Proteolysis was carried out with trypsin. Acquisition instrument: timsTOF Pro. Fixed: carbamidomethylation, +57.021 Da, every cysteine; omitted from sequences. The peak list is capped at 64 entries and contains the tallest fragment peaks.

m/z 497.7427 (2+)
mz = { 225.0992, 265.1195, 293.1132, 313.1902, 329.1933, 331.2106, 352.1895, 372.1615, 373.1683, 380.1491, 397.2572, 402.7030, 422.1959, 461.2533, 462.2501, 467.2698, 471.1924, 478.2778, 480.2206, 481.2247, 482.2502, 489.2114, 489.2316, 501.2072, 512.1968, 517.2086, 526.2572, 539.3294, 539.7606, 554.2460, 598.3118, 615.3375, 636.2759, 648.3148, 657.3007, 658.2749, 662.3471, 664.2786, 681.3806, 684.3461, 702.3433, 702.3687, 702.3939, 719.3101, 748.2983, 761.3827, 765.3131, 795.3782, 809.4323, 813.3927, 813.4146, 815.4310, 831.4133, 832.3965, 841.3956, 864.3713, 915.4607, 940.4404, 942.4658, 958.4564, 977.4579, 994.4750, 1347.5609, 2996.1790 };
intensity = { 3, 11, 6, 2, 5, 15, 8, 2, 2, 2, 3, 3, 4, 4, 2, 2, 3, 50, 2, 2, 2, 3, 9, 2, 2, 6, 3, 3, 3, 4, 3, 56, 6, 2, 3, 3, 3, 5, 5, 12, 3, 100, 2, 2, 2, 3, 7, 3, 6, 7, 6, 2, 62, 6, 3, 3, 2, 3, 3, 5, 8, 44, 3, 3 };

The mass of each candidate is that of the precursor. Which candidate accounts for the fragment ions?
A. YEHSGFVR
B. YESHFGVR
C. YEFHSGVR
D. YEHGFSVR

Answer: B (YESHFGVR).

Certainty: 99%
Matched peaks:
225.0992  internal SH
265.1195  a2
293.1132  b2
331.2106  y3
380.1491  b3
461.2533  y4-17
478.2778  y4
489.2114  a4
489.2316  p-17^2
501.2072  internal ESHF
517.2086  b4
598.3118  y5-17
615.3375  y5
636.2759  a5
664.2786  b5
702.3687  y6
813.3927  y7-18
831.4133  y7
994.4750  p